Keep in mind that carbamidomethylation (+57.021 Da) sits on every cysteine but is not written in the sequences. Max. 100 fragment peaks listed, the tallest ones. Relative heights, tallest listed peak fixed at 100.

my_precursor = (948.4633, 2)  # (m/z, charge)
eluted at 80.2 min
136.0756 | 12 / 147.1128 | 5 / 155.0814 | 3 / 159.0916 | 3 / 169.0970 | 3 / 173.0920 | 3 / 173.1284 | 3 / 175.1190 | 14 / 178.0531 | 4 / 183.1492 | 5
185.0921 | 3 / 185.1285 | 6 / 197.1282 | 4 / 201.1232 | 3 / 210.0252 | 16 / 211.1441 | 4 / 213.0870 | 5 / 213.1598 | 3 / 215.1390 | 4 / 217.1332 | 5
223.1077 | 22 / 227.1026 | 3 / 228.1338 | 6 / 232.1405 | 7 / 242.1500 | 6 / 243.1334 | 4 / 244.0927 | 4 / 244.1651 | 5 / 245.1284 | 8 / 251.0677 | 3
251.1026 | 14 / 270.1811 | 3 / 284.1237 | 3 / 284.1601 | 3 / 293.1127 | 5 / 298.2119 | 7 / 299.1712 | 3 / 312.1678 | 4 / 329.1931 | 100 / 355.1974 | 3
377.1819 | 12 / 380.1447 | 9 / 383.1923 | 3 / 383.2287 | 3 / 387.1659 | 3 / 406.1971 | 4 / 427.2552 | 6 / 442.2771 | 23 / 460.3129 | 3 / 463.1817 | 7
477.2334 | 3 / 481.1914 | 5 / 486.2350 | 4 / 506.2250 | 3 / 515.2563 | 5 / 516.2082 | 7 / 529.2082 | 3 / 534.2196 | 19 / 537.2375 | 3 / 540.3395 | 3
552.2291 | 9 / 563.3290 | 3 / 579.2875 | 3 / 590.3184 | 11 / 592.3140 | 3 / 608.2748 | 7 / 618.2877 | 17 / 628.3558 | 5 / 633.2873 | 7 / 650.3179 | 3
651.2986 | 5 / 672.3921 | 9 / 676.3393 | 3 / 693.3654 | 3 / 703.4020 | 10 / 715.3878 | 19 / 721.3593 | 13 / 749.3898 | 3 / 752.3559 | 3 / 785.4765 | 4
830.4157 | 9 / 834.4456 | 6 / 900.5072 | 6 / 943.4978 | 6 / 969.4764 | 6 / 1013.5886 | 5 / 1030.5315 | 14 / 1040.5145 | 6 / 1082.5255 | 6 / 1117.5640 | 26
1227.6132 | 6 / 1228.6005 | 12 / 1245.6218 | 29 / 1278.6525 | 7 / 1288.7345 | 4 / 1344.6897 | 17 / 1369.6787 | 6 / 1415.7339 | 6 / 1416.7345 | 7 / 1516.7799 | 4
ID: SYETAVQSSLDSWLPGR (prob. 99%)
Modified residues: none | Chemical formula: C83H126N22O29 | Calculated mass: 1894.9061 Da | Error: +3.1 ppm | Taxon: Porites lobata | Measured neutral mass: 1894.912 Da | Stretches of unproven order: S1-Y2
Assignments: 175.1190 (y1) | 232.1405 (y2) | 329.1931 (y3) | 442.2771 (y4) | 628.3558 (y5) | 715.3878 (y6) | 830.4157 (y7) | 943.4978 (y8) | 1030.5315 (y9) | 1117.5640 (y10) | 1245.6218 (y11) | 1344.6897 (y12) | 1415.7339 (y13) | 1516.7799 (y14) | 251.1026 (b2) | 380.1447 (b3) | 481.1914 (b4) | 552.2291 (b5) | 651.2986 (b6) | 312.1678 (y3-17) | 1227.6132 (y11-18) | 1228.6005 (y11-17) | 463.1817 (b4-18) | 534.2196 (b5-18) | 633.2873 (b6-18) | 223.1077 (a2) | 155.0814 (int(PG)) | 173.0920 (int(TA)) | 173.1284 (int(SL-28)) | 183.1492 (int(LP-28)) | 201.1232 (int(SL)) | 211.1441 (int(LP)) | 228.1338 (int(VQ)) | 293.1127 (int(YE)) | 299.1712 (int(AVQ)) | 136.0756 (Y immonium) | 159.0916 (W immonium) | 1416.7345 (y13 13C)

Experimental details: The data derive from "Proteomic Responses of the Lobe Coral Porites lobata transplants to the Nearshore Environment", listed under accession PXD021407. This sample is of Porites lobata origin. Conditions of this sample: material: coral fragment; extract: host S9 post-mitochondrial protein fraction, tryptic digest. Digestion protease: trypsin. The instrument was Q Exactive, and the fragmentation method was HCD.